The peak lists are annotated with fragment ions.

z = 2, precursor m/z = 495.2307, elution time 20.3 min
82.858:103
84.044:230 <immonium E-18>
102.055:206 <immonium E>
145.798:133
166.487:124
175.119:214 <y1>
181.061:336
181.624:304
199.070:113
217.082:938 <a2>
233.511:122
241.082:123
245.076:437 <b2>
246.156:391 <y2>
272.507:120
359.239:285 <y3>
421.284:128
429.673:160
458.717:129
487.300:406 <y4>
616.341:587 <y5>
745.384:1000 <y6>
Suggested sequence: DEEEQIAR
Conf.: secure
Modifications: none; Share of listed intensity explained: 71%; Bond coverage: 6 of 7; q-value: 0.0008; Protein: DNA replication licensing factor MCM7 (MCM7, P43299); Protein positions: 312-319; Organism: Arabidopsis thaliana; Observed mass: 988.447 Da; Order not shown by the fragments: D1-E2

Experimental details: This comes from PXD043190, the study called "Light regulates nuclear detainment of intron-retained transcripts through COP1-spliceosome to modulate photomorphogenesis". The sample was obtained from Arabidopsis thaliana. The sample: genotype: DCS3 overexpression (HA tag); treatment: immunoprecipitation bait DCS3 (HA tag). The protease here was trypsin. Spectra were recorded on Orbitrap Fusion using HCD fragmentation.